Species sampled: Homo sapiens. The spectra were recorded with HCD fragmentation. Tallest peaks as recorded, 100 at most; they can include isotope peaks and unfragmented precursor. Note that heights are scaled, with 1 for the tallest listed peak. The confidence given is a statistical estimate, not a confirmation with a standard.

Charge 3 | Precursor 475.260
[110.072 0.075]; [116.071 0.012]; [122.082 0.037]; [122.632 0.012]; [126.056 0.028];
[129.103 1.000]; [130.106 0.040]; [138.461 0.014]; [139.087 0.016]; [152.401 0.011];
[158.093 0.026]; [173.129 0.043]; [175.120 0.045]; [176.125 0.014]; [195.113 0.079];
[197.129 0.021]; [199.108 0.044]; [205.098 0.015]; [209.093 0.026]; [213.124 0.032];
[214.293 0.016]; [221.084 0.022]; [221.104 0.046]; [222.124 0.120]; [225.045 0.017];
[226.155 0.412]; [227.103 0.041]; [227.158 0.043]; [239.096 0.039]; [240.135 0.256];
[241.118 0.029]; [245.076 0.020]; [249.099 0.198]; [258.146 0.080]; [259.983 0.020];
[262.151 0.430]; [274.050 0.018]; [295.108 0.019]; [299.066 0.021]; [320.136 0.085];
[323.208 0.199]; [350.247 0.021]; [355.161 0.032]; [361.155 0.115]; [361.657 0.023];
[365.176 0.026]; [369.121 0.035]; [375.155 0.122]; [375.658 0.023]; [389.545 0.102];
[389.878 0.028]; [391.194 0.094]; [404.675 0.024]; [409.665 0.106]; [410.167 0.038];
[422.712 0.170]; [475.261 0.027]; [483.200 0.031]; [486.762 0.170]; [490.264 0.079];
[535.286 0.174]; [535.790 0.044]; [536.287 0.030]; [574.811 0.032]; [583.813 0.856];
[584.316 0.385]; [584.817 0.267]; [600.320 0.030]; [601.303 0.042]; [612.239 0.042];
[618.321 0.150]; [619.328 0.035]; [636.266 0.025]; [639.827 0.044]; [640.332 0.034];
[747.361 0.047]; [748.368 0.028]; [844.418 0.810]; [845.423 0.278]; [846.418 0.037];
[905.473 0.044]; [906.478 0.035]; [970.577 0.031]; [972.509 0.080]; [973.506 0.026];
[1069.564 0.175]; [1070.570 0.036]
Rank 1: KEPPKPEQVESR - 90%
Chemical formula: C61H102N18O21 | Calculated mass: 1422.7467 Da | Intensity explained: 68% | Bond coverage: 10 of 11 | Organism: Homo sapiens | Neutral mass: 1422.758 Da
Peak identities: {"158.093": "y1-NH3", "175.120": "y1", "176.125": "y1 isotope", "195.113": "internal PP", "199.108": "internal EP-CO", "209.093": "internal EP-H2O", "226.155": "internal PK", "227.103": "internal EP", "227.158": "internal PK isotope", "240.135": "b2-H2O", "241.118": "b2-NH3", "258.146": "b2", "262.151": "y2", "323.208": "internal PPK", "355.161": "internal PEQ", "365.176": "y6-H2O 2+", "389.545": "y10 3+", "389.878": "y10 3+ isotope", "391.194": "y3", "422.712": "y7 2+", "475.261": "parent 3+", "486.762": "y8 2+", "490.264": "y4", "535.286": "y9 2+", "535.790": "y9 2+ isotope", "536.287": "y9 2+ 2nd isotope", "574.811": "y10-H2O 2+", "583.813": "y10 2+", "584.316": "y10 2+ isotope", "584.817": "y10 2+ 2nd isotope", "618.321": "y5", "619.328": "y5 isotope", "747.361": "y6", "748.368": "y6 isotope", "844.418": "y7", "845.423": "y7 isotope", "846.418": "y7 2nd isotope", "972.509": "y8", "973.506": "y8 isotope", "1069.564": "y9", "1070.570": "y9 isotope"}